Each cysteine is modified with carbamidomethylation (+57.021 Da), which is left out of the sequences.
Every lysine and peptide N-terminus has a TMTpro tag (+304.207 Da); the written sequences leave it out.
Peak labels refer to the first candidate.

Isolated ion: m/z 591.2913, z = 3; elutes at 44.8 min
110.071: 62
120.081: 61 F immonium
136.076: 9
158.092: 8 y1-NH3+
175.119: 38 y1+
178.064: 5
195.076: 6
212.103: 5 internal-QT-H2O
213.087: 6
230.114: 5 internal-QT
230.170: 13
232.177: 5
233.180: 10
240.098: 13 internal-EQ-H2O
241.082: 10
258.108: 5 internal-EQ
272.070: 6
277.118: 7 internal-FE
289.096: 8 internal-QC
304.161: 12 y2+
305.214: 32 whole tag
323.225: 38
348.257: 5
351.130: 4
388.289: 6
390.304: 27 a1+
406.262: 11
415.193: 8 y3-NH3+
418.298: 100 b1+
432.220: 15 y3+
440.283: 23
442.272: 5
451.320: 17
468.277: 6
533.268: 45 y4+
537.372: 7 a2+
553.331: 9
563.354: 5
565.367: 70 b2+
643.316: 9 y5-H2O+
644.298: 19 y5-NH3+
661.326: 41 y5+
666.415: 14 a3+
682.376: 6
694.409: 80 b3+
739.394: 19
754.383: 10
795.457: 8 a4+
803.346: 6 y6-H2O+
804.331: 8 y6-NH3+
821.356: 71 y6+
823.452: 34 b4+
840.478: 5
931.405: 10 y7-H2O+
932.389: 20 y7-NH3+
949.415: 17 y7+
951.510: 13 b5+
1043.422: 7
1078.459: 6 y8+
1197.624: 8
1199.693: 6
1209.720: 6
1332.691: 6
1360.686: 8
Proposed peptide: IFEEQCQTQER, probability 0.99
PTMs: only the fixed ones | Elemental formula: C68[13C]7H119N19[15N]2O26S | Calculated mass: 1770.8531 Da | Explained intensity: 71% | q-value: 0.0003 | Observed mass: 1770.852 Da | Order not shown by the fragments: none

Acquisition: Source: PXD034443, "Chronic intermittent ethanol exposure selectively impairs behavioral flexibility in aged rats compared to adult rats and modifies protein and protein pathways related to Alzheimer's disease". The sample was taken from Rattus norvegicus. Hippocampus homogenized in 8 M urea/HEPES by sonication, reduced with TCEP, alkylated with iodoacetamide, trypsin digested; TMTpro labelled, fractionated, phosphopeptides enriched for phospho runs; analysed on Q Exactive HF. Experimental condition: material: hippocampus; time: aged (70 weeks old at start); tmt mix: ethanol gavage and water gavage rats; fraction: 18. Proteins were digested with trypsin. Instrument for these spectra: Q Exactive HF.